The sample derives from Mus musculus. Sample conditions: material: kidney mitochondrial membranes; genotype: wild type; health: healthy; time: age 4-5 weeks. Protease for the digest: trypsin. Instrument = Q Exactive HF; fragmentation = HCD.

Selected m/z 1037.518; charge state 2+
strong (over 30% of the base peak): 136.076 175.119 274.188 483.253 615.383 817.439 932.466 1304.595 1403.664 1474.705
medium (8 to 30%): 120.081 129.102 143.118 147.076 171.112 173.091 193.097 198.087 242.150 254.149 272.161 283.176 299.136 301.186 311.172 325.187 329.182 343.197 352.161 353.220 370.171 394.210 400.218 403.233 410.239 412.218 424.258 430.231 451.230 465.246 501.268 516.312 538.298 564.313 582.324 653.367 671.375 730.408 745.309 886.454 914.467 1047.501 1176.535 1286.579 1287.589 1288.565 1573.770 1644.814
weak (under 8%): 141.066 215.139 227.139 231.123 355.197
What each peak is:
175.119 y1
274.188 y2
403.233 y3
516.312 y4
615.383 y5
730.408 y6
817.439 y7
932.466 y8
1047.501 y9
1176.535 y10
1304.595 y11
1403.664 y12
1474.705 y13
1573.770 y14
1644.814 y15
329.182 b4
430.231 b5
501.268 b6
671.375 b8
914.467 y8-H2O
1286.579 y11-H2O
1287.589 y11-NH3
141.066 b2-H2O
198.087 b3-H2O
311.172 b4-H2O
412.218 b5-H2O
483.253 b6-H2O
582.324 b7-H2O
653.367 b8-H2O
301.186 a4
143.118 int(GL-CO)
171.112 int(GL)
173.091 int(TA)
215.139 int(LT)
242.150 int(AVA)
254.149 int(TGL-H2O)
272.161 int(TGL)
343.197 int(GLTA)
Leading candidate: GTGLTAVAVQEDN[Deamidated]SDVIEVR
Confidence: firm
Mods: deamidation on N13
Molecular formula: C86H144N24O35
Calculated mass: 2073.0226 Da
Precursor neutral mass: 2073.021 Da
Order taken from the database: G1-L4